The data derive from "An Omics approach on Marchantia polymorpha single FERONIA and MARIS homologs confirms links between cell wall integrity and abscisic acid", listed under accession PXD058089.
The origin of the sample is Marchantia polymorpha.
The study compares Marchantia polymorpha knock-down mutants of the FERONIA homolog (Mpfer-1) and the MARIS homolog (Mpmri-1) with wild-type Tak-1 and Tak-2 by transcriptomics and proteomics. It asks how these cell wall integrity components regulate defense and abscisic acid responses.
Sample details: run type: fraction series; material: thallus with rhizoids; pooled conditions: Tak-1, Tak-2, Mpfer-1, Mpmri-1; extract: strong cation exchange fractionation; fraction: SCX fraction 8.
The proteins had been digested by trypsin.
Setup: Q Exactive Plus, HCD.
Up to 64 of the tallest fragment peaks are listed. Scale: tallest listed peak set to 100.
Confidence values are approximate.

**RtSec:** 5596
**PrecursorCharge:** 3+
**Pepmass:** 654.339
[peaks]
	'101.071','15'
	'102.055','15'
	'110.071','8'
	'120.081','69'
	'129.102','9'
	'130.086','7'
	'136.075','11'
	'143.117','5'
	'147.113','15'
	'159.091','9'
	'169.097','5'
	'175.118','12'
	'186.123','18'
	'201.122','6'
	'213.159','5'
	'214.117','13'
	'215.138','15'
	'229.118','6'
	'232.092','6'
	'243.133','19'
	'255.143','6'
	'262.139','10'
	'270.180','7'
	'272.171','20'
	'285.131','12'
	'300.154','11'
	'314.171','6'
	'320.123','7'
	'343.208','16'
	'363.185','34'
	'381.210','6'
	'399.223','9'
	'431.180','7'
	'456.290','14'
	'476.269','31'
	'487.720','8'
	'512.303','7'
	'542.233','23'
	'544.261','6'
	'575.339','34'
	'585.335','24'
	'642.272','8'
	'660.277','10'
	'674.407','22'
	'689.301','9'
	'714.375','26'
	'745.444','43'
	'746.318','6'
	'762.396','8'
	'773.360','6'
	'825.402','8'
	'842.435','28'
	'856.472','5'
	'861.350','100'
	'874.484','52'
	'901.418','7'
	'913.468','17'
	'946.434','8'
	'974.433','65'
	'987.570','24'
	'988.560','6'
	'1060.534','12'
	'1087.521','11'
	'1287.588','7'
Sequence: HFEQFGDILEAVVITDK
Conf.: near certain, 99%
Other candidates: none in contention
Modifications: none; Formula: C90H137N21O28; Monoisotopic mass: 1959.9942 Da; Cleavages seen: 14 of 16; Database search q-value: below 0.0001; Protein: RRM domain-containing protein (AXG93_4804s1030, A0A176VM17); Residues: 47-63; Organism: Marchantia polymorpha; Neutral mass: 1959.995 Da; Residues the ladder does not order: H1-F2, E3-Q4
Peak assignments:
147.113	y1
262.139	y2
363.185	y3
476.269	y4
575.339	y5
674.407	y6
745.444	y7
874.484	y8
987.570	y9
285.131	b2
542.233	b4
689.301	b5
746.318	b6
861.350	b7
431.180	b7(2+)
974.433	b8
487.720	b8(2+)
1087.521	b9
544.261	b9(2+)
1287.588	b11
129.102	y1-H2O
130.086	y1-NH3
856.472	y8-H2O
946.434	a8
201.122	internal-DI-CO
213.159	internal-VI
215.138	internal-IT
229.118	internal-DI
243.133	internal-LE
270.180	internal-AVV
300.154	internal-EAV
314.171	internal-LEA
320.123	internal-FGD
399.223	internal-GDIL
101.071	imm. Q
102.055	imm. E
110.071	imm. H
120.081	imm. F
Likely interfering peptide: SGSVEEALQFAQEELAPR, 3+, precursor 654.33. Ions: y1 175.118, b3 232.092, y2 272.171, y3 343.208, y4 456.290, y5 585.335, b7 660.277, y6 714.375, b8 773.360, y7 842.435, b9 901.418, y8 913.468, y9 1060.534